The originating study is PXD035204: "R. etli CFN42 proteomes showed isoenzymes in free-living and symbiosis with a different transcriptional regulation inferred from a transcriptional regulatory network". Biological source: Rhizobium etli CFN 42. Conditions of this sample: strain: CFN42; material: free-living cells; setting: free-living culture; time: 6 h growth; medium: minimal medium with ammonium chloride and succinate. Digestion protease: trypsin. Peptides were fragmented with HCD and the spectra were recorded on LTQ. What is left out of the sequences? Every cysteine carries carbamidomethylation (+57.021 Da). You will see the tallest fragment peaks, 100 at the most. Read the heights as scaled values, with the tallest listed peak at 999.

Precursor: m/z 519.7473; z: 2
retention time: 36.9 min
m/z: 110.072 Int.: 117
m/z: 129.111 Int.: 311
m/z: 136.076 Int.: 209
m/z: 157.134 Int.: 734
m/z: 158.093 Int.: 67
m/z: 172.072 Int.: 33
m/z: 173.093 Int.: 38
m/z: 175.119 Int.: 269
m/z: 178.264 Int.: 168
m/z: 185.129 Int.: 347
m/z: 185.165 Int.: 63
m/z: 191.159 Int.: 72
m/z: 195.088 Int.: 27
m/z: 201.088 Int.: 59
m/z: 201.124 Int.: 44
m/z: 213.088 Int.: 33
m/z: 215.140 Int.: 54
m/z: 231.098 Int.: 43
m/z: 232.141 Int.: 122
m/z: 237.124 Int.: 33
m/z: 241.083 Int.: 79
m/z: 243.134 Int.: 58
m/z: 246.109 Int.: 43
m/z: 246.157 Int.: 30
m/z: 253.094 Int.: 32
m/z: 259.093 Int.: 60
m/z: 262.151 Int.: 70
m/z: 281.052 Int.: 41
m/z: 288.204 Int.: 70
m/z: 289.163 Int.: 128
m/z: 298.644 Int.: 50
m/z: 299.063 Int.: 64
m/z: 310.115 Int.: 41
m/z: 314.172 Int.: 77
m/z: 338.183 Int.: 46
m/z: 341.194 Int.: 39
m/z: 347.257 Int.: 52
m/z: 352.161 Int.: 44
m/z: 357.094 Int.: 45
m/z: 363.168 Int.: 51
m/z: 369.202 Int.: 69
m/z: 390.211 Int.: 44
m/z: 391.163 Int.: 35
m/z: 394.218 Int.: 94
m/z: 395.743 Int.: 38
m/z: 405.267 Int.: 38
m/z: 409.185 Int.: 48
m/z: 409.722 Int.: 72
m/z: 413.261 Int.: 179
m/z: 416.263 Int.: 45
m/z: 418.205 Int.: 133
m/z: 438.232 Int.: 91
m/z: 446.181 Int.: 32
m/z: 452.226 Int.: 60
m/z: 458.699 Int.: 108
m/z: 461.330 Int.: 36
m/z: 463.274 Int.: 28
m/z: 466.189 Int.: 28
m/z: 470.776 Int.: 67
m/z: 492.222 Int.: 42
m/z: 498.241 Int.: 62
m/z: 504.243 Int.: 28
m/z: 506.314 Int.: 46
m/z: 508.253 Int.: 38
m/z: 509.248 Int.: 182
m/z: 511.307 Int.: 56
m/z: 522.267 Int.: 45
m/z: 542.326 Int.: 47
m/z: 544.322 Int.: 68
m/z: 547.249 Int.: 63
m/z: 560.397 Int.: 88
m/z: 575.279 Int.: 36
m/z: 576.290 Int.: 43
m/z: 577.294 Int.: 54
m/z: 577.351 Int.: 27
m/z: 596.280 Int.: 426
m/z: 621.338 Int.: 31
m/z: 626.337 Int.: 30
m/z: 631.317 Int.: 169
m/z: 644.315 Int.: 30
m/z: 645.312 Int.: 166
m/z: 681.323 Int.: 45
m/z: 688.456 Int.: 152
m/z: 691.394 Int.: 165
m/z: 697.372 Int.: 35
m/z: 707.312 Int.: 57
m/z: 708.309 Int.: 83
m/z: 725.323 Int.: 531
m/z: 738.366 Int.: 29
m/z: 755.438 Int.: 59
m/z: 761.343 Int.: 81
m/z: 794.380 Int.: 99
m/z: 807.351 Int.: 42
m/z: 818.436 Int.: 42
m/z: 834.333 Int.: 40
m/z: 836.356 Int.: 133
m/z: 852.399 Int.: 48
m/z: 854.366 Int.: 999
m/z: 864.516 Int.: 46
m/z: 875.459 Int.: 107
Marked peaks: y1 +R 175.119; y2 +Y 338.183; y3 +N 452.226; y4 +G 509.248; y5 +S 596.280; y5(2+) 298.644; y6 +E 725.323; y6(2+) 363.168; y7 +E 854.366; b2 +AL 185.129; b3 +E 314.172; y1-NH3 158.093; y4-NH3 492.222; y6-H2O 707.312; y7-H2O 836.356; a2 157.134; GN internal 172.072; LE-CO internal 215.140; EE-CO internal 231.098; EE-H2O internal 241.083; LE internal 243.134; EE internal 259.093; imm(Y) 136.076
Proposed peptide: ALEESGNYR
Certainty: almost certain, 99%
Alternatives: n/a
PTMs: none; Molecular formula: C43H67N13O17; Precursor mass error: +2.2 ppm; Explained intensity: 47%; Cleavages seen: 7 of 8; Source protein: Probable polymerase epsilon subunit protein (RHE_PE00402, Q2K144); Residues: 44-52; Taxon: Rhizobium etli; Observed mass: 1037.480 Da